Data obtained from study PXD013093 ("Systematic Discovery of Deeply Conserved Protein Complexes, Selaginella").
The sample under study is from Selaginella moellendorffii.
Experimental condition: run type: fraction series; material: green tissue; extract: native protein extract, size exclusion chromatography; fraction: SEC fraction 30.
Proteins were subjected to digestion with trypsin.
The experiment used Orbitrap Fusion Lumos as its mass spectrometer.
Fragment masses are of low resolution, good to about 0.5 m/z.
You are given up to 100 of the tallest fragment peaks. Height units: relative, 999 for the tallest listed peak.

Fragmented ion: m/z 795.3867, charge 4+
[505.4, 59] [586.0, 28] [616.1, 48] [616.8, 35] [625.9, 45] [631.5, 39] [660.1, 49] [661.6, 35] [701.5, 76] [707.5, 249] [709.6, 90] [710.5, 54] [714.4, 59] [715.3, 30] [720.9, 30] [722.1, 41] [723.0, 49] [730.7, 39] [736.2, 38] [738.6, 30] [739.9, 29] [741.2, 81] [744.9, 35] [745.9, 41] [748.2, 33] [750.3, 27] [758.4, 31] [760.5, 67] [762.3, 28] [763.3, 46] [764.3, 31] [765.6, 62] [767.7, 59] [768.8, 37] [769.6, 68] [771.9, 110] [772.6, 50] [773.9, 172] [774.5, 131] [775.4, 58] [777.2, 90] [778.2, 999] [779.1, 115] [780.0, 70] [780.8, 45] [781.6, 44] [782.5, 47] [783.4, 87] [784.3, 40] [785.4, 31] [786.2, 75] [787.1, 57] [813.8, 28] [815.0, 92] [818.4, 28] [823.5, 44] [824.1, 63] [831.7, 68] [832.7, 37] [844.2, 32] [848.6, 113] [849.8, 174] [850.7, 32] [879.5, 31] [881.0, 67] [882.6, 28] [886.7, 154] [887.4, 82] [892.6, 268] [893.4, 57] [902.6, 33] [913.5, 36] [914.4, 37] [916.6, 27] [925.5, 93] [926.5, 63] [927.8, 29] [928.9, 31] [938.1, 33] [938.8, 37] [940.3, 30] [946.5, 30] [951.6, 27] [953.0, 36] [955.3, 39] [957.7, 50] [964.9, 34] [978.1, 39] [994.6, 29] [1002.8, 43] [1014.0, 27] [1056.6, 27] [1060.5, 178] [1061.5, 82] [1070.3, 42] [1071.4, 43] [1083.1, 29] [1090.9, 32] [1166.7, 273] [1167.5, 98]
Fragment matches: 709.6: y13^2, 773.9: y14^2, 887.4: y16^2, 778.2: y21^3, 849.8: y23^3, 925.5: y25^3, 1060.5: b10 or b20^2
Rank 1: GYNAVQSQPDPFTQVEVSDGSEHAIHLPR (0.90)
Formula: C138H208N40O47; Precursor mass error: +1.9 ppm; Share of listed intensity explained: 25%; Cleavages seen: 6 of 28; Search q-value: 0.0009; Observed mass: 3177.518 Da; Residues whose order the peaks leave open: G1-A4, V5-Q6, S7-Q8, P9-T13, Q14-V15, V17-R29